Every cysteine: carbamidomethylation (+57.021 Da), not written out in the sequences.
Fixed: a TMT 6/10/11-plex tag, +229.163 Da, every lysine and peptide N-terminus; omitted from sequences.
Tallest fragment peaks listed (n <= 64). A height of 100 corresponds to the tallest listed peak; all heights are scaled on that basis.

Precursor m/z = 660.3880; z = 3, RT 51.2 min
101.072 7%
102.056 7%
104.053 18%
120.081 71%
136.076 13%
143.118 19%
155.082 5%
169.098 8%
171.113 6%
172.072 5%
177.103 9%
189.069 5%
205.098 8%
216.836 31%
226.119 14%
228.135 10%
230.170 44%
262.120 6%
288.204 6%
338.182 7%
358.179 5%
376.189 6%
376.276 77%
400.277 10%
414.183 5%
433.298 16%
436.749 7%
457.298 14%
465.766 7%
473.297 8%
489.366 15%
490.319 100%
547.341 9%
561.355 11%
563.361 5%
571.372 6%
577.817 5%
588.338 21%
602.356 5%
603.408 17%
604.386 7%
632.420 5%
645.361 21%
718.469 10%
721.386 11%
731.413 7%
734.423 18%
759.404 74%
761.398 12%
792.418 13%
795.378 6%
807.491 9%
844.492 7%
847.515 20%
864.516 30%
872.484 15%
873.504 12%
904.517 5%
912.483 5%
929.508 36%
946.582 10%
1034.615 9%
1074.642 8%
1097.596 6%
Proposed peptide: ELVYLVQIACQGK
Confidence: 99%
Runners-up: none found
Elemental formula: C84[13C]8H153N19[15N]2O24S
Error: +4.8 ppm
Share of listed intensity explained: 26%
Bond coverage: 10 of 12
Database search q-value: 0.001
Protein: Rho GTPase activating protein 32 (Arhgap32, A0ABK0LN08)
Residues: 178-190
Residues the ladder does not order: E1-V3
Fragment assignments:
101.072 7% [immonium Q]
102.056 7% [immonium E]
104.053 18% [unknown]
120.081 71% [unknown]
136.076 13% [immonium Y]
143.118 19% [unknown]
155.082 5% [unknown]
169.098 8% [unknown]
171.113 6% [unknown]
172.072 5% [unknown]
177.103 9% [unknown]
189.069 5% [unknown]
205.098 8% [unknown]
216.836 31% [unknown]
226.119 14% [unknown]
228.135 10% [unknown]
230.170 44% [cleaved tag]
262.120 6% [unknown]
288.204 6% [unknown]
338.182 7% [unknown]
358.179 5% [unknown]
376.189 6% [unknown]
376.276 77% [y1]
400.277 10% [unknown]
414.183 5% [unknown]
433.298 16% [y2]
436.749 7% [unknown]
457.298 14% [unknown]
465.766 7% [unknown]
473.297 8% [unknown]
489.366 15% [unknown]
490.319 100% [unknown]
547.341 9% [unknown]
561.355 11% [y3]
563.361 5% [unknown]
571.372 6% [b3]
577.817 5% [unknown]
588.338 21% [unknown]
602.356 5% [unknown]
603.408 17% [unknown]
604.386 7% [unknown]
632.420 5% [unknown]
645.361 21% [unknown]
718.469 10% [unknown]
721.386 11% [y4]
731.413 7% [unknown]
734.423 18% [b4]
759.404 74% [unknown]
761.398 12% [unknown]
792.418 13% [y5]
795.378 6% [unknown]
807.491 9% [unknown]
844.492 7% [unknown]
847.515 20% [b5]
864.516 30% [unknown]
872.484 15% [unknown]
873.504 12% [unknown]
904.517 5% [unknown]
912.483 5% [unknown]
929.508 36% [unknown]
946.582 10% [b6]
1034.615 9% [unknown]
1074.642 8% [b7]
1097.596 6% [unknown]

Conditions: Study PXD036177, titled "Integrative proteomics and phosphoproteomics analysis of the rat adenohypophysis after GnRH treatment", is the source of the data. The sample under study is from Rattus norvegicus. The sample: material: adenohypophysis; multiplexed conditions: negative control and GnRH (gonadorelin) treated. Digestion protease: trypsin. The instrument in this experiment was Q Exactive HF; ions were fragmented by HCD.